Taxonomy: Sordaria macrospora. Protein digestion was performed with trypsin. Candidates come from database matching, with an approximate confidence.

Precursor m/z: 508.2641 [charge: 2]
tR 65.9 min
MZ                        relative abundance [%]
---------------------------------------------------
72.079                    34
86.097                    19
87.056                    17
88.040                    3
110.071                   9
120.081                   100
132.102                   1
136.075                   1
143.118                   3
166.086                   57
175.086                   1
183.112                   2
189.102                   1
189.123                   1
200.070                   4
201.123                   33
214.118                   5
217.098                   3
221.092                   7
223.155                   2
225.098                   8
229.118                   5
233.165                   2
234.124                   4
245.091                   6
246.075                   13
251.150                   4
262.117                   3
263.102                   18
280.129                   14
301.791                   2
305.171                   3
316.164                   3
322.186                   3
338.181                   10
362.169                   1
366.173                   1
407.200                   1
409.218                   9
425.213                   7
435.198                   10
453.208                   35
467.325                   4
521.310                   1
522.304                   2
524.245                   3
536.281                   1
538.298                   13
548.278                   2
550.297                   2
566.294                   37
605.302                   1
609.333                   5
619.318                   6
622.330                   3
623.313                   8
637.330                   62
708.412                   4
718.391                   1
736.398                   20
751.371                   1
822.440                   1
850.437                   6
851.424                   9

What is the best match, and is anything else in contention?
1) DLSHIAVNF	almost certain

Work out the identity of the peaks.
120.081: immonium F, 637.330: b6, 166.086: y1, 566.294: b5, 453.208: b4, 72.079: immonium V, 201.123: a2, 736.398: b7, 86.097: immonium L/I, 263.102: y2-NH3, 87.056: immonium N, 280.129: y2, 538.298: a5, 338.181: internal-LSH, 435.198: b4-H2O, 110.071: immonium H, 409.218: internal-SHIA, 225.098: internal-SH, 425.213: a4, 850.437: b8, 619.318: b6-H2O, 609.333: a6, 214.118: internal-VN, 229.118: b2, 251.150: internal-HI, 88.040: a1, 262.117: y2-H2O, 322.186: internal-HIA, 223.155: internal-HI-CO, 548.278: b5-H2O, 718.391: b7-H2O, 822.440: a8, 362.169: y3-NH3